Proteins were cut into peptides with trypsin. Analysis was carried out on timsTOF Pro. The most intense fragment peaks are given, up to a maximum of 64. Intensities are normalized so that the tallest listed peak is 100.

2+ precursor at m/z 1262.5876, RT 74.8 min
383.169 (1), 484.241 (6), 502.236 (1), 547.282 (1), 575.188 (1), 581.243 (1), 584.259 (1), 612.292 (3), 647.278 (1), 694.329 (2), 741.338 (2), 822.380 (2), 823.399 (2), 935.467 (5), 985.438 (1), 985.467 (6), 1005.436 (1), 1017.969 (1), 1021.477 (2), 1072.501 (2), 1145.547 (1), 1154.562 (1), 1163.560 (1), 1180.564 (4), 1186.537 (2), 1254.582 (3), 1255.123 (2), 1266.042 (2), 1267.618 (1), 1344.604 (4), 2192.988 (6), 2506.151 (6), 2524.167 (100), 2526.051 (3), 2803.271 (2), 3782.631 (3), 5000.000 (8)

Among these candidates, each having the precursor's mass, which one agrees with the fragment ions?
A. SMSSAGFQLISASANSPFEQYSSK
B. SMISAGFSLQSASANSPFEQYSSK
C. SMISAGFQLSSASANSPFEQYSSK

The answer is C, SMISAGFQLSSASANSPFEQYSSK. Number of matched b and y ions: 9 for A, 12 for B and 14 for C.

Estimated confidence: 99%
Peak identities: 2524.167 = precursor, 985.467 = y8, 484.241 = y4, 2192.988 = y21, 935.467 = b9, 1344.604 = y12, 1180.564 = b12, 612.292 = y5, 741.338 = y6, 1186.537 = y10, 822.380 = b8, 694.329 = b7, 1072.501 = y9, 1163.560 = b12-NH3, 1017.969 = y19^2, 1267.618 = b13